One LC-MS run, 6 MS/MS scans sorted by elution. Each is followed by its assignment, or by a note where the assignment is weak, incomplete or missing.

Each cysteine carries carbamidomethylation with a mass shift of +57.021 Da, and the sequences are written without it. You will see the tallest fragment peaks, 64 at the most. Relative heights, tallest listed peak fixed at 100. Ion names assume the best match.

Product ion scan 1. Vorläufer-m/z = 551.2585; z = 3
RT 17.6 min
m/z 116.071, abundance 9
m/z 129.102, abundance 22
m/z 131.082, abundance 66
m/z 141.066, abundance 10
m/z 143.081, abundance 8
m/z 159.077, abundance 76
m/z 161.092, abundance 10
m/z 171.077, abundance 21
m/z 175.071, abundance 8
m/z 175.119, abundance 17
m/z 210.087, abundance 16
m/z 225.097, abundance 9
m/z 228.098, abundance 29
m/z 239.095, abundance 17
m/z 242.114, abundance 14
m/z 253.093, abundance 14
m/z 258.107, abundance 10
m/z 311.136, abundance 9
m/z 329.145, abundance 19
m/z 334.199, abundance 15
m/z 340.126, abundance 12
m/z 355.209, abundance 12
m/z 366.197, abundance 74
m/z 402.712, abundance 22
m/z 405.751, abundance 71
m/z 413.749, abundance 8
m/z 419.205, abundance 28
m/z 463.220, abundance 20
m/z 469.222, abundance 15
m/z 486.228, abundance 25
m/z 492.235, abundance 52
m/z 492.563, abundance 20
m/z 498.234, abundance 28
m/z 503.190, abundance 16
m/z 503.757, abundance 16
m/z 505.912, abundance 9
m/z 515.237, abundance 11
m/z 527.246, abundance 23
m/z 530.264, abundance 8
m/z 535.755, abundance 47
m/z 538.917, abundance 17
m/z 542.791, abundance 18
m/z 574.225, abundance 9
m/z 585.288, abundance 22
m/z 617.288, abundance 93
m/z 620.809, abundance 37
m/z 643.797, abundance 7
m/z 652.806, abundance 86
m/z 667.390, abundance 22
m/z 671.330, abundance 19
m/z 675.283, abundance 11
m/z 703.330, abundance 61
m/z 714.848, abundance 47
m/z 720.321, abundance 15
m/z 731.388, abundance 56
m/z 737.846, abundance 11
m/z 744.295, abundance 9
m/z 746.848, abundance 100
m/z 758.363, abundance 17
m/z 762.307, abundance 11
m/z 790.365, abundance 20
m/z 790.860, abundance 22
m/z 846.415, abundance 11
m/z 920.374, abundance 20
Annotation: 175.119: y1; 419.205: y3; 731.388: y6; 366.197: y6(2+); 846.415: y7; 492.235: y8(2+); 535.755: y9(2+); 617.288: y10(2+); 652.806: y11(2+); 703.330: y12(2+); 469.222: y12(3+); 746.848: y13(2+); 498.234: y13(3+); 790.365: y14(2+); 159.077: b2; 920.374: b9; 355.209: y3-64; 667.390: y6-64; 334.199: y6-64(2+); 503.757: y9-64(2+); 527.246: y9-17(2+); 585.288: y10-64(2+); 620.809: y11-64(2+); 643.797: y11-18(2+); 671.330: y12-64(2+); 714.848: y13-64(2+); 737.846: y13-18(2+); 758.363: y14-64(2+); 141.066: b2-18; 228.098: b3-18; 329.145: b4-18; 131.082: a2; 175.071: SS internal; 225.097: SH internal; 253.093: HD internal; 340.126: SHD internal; 503.190: YSHD internal; 790.860: y14(2+) iso1
Call: ASSTAYSHDPSKPM(ox)R picked at isotope +1
Posterior probability: 70%
Other candidates: ASSTAYSHDPSKP(ox)MR picked at isotope +1 - 25%
Organism: Pristionchus pacificus
Neutral mass: 1650.754 Da (M+1 peak)

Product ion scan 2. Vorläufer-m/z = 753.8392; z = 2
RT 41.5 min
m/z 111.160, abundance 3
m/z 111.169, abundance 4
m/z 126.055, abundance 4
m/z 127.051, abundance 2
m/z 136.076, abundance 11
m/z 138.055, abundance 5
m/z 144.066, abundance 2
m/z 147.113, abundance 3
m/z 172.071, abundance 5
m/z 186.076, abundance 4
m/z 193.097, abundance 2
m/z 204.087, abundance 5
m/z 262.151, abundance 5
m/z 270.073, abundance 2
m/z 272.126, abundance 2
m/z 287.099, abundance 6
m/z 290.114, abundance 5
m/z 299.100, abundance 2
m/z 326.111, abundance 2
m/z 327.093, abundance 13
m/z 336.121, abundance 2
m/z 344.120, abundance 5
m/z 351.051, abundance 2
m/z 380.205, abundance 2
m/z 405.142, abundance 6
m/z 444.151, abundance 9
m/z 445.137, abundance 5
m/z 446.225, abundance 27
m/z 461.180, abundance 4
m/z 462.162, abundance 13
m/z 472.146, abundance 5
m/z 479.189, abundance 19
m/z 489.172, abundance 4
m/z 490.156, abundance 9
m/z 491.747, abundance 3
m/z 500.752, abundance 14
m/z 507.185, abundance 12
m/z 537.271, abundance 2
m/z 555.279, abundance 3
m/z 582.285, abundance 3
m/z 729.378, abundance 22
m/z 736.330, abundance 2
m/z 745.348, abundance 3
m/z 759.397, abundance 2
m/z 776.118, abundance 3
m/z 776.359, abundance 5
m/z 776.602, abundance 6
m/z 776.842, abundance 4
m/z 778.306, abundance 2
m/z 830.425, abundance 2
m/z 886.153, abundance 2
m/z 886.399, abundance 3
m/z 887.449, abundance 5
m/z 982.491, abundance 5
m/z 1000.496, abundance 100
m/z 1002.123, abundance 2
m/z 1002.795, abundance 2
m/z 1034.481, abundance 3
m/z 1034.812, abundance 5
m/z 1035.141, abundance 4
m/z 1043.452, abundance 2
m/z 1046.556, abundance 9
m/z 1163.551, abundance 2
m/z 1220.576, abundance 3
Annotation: 147.113: y1; 446.225: y4; 729.378: y7; 830.425: y8; 887.449: y9; 1000.496: y10; 500.752: y10(2+); 1163.551: y11; 582.285: y11(2+); 1220.576: y12; 172.071: b2; 287.099: b3; 344.120: b4; 507.185: b5; 778.306: b8; 982.491: y10-18; 491.747: y10-18(2+); 270.073: b3-17; 326.111: b4-18; 327.093: b4-17; 489.172: b5-18; 490.156: b5-17; 1043.452: b11-18; 479.189: a5; 272.126: P(ox)GT internal; 336.121: DGY internal; 555.279: P(ox)GTP(ox)GL internal; 136.076: Imm-Y
Call: GNDGYP(ox)GTP(ox)GLP(ox)GEK
Posterior probability: 75%
Other candidates: nothing close
Neutral mass: 1505.664 Da

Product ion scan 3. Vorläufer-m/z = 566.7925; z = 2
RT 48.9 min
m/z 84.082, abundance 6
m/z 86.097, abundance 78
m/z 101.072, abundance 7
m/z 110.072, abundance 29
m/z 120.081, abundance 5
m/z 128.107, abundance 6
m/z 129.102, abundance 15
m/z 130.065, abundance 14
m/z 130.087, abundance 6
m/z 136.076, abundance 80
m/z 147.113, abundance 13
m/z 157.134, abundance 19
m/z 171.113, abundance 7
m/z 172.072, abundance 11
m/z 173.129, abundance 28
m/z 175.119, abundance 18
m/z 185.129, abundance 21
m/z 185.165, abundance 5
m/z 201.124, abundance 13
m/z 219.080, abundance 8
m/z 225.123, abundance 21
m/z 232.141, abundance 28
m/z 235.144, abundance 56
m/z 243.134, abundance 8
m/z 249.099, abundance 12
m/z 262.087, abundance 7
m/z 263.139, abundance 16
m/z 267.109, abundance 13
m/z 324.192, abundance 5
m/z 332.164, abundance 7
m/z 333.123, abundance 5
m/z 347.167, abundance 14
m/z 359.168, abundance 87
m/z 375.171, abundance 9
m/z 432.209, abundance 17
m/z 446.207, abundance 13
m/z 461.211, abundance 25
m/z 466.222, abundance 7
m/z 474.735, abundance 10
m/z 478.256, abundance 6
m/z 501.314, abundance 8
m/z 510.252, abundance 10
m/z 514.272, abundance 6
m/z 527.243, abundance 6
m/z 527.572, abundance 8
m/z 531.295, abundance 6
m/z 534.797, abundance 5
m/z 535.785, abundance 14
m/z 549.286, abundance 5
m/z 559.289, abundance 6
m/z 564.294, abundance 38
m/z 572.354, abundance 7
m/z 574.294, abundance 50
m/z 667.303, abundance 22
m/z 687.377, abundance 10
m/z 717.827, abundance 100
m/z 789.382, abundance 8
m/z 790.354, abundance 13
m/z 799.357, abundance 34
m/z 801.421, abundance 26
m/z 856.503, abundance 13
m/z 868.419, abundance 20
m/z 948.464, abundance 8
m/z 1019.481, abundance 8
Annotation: 175.119: y1; 232.141: y2; 347.167: y3; 461.211: y4; 574.294: y5; 687.377: y6; 801.421: y7; 948.464: y8; 474.735: y8(2+); 510.252: y9(2+); 185.129: b2; 332.164: b3; 446.207: b4; 559.289: b5; 466.222: y8-17(2+); 157.134: a2; 531.295: a5; 534.797: prec-64(2+); 333.123: AM(ox)N internal; 375.171: M(ox)NI internal; 86.097: Imm-L/I
Call: IAM(ox)NILNN(deam)GR
Posterior probability: 98%
Other candidates: nothing close
Molecular formula: C46H81N15O16S
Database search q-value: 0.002
Organism: Pristionchus pacificus
Neutral mass: 1131.570 Da

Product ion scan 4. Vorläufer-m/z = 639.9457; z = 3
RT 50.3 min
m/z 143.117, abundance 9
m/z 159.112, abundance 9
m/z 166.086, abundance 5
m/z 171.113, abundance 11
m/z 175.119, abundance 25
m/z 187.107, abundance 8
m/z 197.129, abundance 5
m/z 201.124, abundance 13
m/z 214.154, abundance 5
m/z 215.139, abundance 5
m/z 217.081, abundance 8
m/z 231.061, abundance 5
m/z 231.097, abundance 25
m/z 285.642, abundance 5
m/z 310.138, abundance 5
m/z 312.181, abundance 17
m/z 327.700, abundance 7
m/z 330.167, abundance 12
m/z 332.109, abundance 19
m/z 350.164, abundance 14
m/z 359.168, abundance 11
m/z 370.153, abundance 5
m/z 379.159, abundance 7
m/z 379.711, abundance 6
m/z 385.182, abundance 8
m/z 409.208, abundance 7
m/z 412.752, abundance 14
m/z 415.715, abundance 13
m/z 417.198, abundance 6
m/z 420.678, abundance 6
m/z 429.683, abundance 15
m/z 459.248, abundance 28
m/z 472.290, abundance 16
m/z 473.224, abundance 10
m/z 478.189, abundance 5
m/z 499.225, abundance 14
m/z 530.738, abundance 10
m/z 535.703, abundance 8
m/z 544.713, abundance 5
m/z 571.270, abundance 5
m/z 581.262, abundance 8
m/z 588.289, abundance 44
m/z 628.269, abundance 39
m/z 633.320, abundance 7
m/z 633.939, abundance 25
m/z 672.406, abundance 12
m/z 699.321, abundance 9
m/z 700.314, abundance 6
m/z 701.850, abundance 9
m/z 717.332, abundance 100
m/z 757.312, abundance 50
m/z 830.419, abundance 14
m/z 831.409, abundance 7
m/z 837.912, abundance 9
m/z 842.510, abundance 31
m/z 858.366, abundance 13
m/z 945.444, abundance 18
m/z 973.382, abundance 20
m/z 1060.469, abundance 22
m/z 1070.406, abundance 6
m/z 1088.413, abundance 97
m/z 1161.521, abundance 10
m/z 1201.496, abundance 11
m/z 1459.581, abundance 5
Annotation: 175.119: y1; 312.181: y2; 459.248: y3; 588.289: y4; 717.332: y5; 359.168: y5(2+); 830.419: y6; 415.715: y6(2+); 945.444: y7; 473.224: y7(2+); 1060.469: y8; 530.738: y8(2+); 1161.521: y9; 581.262: y9(2+); 385.182: b3; 499.225: b4; 628.269: b5; 757.312: b6; 379.159: b6(2+); 858.366: b7; 429.683: b7(2+); 973.382: b8; 1088.413: b9; 544.713: b9(2+); 1201.496: b10; 1459.581: b12; 285.642: y4-18(2+); 699.321: y5-18; 350.164: y5-18(2+); 370.153: b6-18(2+); 420.678: b7-18(2+); 478.189: b8-18(2+); 1070.406: b9-18; 535.703: b9-18(2+); 633.939: prec-18(3+); 217.081: TD internal; 231.061: DD internal; 231.097: ET internal; 332.109: TDD internal
Call: (ac)-RADNEETDDIEEFHR
Posterior probability: 70%
Other candidates: nothing close
Neutral mass: 1916.815 Da

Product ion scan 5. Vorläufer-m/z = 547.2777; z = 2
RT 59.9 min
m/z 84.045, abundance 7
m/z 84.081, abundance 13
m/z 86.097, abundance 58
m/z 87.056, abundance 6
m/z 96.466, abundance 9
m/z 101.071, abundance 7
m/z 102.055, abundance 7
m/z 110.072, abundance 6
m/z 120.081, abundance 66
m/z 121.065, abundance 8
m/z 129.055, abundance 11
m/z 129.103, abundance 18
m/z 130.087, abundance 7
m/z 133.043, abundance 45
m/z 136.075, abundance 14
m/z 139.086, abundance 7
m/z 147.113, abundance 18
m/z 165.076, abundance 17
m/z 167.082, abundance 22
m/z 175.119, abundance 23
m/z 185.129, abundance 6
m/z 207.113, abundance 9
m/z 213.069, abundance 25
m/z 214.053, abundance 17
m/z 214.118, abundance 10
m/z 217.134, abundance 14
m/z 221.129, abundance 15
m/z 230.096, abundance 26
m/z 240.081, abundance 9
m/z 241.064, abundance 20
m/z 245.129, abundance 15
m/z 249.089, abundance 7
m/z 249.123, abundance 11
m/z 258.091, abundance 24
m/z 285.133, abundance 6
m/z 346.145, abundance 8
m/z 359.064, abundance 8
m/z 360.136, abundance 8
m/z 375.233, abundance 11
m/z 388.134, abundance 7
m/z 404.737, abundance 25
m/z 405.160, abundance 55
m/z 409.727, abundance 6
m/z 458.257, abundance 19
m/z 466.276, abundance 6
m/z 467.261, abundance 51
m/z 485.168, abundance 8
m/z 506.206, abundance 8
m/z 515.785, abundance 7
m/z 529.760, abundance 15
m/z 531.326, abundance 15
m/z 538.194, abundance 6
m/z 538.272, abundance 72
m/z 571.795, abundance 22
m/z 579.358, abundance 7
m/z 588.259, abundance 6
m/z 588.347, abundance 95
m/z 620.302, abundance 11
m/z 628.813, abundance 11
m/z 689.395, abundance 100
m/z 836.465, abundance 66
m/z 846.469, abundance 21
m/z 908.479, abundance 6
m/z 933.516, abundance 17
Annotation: 175.119: y1; 531.326: y4; 588.347: y5; 689.395: y6; 836.465: y7; 258.091: b2; 405.160: b3; 506.206: b4; 409.727: y7-18(2+); 240.081: b2-18; 230.096: a2; 538.272: prec-18(2+); 221.129: FT-28 internal; 249.123: FT internal; 84.081: Imm-K-17; 86.097: Imm-L/I; 120.081: Imm-F; 133.043: Imm-C(cam)
Call: PCFTGDKLR
Posterior probability: 85%
Other candidates: CPFTGDKLR - 10%
Molecular formula: C47H76N14O14S
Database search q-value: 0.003
Neutral mass: 1092.541 Da

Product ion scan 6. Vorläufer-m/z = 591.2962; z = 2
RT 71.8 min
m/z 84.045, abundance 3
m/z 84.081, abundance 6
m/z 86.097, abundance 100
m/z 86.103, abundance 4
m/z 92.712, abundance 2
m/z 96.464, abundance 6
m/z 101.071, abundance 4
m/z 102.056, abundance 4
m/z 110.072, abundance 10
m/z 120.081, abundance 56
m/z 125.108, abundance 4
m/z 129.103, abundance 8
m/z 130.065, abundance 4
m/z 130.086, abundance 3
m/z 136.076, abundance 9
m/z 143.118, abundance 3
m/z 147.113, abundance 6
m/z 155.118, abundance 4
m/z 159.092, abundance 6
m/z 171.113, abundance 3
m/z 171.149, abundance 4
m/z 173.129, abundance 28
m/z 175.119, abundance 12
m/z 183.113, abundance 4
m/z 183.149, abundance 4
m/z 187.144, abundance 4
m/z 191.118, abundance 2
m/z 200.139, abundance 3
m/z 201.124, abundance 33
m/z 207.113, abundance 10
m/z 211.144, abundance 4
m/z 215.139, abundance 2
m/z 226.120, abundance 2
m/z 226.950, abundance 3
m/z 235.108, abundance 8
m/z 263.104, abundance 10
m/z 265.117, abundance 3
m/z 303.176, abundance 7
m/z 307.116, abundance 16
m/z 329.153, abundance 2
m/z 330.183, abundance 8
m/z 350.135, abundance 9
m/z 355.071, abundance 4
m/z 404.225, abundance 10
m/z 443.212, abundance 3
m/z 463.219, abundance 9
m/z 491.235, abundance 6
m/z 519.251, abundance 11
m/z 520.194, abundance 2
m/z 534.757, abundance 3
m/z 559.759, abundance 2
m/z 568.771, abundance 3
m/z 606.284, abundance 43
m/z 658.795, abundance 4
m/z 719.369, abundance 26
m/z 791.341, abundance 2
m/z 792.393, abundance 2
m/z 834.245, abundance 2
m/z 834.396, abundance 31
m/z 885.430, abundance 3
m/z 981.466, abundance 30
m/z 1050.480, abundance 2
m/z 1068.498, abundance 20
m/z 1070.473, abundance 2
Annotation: 175.119: y1; 303.176: y2; 404.225: y3; 519.251: y4; 606.284: y5; 719.369: y6; 834.396: y7; 981.466: y8; 491.235: y8(2+); 1068.498: y9; 534.757: y9(2+); 201.124: b2; 463.219: b4; 1050.480: y9-18; 183.113: b2-18; 330.183: b3-18; 173.129: a2; 207.113: SF-28 internal; 235.108: SF internal; 263.104: FD internal; 350.135: SFD internal; 84.045: Imm-Q-17; 86.097: Imm-L/I; 101.071: Imm-Q; 120.081: Imm-F
Call: LSFDLSDTQR
Posterior probability: 99%
Other candidates: nothing close
Molecular formula: C50H80N14O19
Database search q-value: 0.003
Organism: Pristionchus pacificus
Neutral mass: 1180.578 Da

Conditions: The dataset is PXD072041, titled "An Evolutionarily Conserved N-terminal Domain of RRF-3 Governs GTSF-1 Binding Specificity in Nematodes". The study's record names Caenorhabditis briggsae and Pristionchus pacificus. Sample details: material: whole animals (gravid adults); genotype: wild type; treatment: IgG control (rabbit IgG); time: adult; extract: immunoprecipitation. The protease here was trypsin. Fragmentation: HCD; instrument: Q Exactive Plus.